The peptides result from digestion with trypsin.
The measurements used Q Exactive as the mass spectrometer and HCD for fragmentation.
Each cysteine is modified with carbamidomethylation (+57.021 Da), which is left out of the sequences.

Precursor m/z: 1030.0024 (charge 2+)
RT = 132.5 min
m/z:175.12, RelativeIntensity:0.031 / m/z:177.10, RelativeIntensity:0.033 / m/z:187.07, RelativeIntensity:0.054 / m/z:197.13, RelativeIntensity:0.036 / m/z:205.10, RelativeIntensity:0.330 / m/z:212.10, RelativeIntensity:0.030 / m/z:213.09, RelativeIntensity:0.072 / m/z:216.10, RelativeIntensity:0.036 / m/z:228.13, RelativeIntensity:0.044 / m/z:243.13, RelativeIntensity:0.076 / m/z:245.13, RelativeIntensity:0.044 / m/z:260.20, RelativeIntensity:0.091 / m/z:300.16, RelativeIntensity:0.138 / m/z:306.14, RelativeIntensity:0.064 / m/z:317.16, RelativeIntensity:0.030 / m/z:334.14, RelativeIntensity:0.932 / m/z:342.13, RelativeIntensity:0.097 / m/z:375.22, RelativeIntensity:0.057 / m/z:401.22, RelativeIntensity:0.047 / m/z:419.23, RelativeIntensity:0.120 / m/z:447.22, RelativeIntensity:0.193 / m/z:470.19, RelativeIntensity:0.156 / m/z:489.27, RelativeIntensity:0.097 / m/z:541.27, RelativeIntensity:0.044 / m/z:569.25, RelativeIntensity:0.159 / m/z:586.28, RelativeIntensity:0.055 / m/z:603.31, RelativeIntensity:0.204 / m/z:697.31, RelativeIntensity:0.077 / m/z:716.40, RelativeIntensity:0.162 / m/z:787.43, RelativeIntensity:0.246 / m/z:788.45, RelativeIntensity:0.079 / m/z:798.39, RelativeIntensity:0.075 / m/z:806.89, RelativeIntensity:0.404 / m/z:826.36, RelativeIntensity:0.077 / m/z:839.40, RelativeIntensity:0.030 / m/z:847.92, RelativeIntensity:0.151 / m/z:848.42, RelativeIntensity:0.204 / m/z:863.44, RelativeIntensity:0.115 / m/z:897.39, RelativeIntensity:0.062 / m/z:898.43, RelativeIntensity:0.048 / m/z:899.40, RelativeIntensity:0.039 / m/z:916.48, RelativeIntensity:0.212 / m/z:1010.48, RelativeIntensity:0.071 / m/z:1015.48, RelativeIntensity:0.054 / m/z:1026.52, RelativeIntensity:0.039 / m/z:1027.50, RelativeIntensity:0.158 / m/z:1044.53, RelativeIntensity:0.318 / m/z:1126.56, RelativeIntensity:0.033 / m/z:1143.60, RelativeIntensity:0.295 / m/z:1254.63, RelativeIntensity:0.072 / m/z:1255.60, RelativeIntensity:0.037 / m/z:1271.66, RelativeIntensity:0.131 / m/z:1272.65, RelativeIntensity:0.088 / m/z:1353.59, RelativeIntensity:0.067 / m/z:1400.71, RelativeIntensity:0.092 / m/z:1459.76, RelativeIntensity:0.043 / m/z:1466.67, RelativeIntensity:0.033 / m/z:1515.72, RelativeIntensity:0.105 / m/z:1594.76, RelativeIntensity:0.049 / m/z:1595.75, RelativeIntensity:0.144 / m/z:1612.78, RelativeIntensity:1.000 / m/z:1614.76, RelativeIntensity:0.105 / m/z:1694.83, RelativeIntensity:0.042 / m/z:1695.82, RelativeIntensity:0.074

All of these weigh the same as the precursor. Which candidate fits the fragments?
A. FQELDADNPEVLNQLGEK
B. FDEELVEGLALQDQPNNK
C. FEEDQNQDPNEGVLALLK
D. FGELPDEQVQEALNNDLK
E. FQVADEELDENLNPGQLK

D

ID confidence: 99%
Peaks accounted for: a(2) = 177.10 | int GE = 187.07 | b(2) = 205.10 | int PD = 213.09 | int QV = 228.13 | int EL = 243.13 | y(2) = 260.20 | int GEL = 300.16 | a(3) = 306.14 | b(3) = 334.14 | int PDE = 342.13 | y(3) = 375.22 | a(4) = 419.23 | b(4) = 447.22 | int PDEQ = 470.19 | y(4) = 489.27 | int PDEQV = 569.25 | y(5)-17 = 586.28 | y(5) = 603.31 | int PDEQVQ = 697.31 | y(6) = 716.40 | y(7) = 787.43 | y(14)-17^2 = 798.39 | y(14)^2 = 806.89 | y(15)^2 = 863.44 | y(8) = 916.48 | b(9) = 1015.48 | y(9)-18 = 1026.52 | y(9)-17 = 1027.50 | y(9) = 1044.53 | y(10) = 1143.60 | y(11)-17 = 1254.63 | y(11) = 1271.66 | y(12) = 1400.71 | y(13) = 1515.72 | y(14)-18 = 1594.76 | y(14)-17 = 1595.75 | y(14) = 1612.78